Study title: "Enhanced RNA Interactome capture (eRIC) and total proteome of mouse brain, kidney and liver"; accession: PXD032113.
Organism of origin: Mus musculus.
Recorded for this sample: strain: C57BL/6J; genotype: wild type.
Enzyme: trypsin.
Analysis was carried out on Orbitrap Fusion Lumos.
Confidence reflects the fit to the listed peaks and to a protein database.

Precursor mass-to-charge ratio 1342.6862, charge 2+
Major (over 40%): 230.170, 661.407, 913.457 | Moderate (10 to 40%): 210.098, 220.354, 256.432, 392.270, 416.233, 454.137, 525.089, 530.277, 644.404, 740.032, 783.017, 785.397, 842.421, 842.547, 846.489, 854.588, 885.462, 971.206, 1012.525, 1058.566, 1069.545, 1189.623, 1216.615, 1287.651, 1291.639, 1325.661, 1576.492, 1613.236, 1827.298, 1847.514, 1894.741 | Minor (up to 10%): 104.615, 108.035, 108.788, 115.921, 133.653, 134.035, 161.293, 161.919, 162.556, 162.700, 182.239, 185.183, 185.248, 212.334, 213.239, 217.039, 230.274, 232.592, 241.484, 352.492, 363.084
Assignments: none
Rank 1: no peptide assigned
Observed mass: 2683.358 Da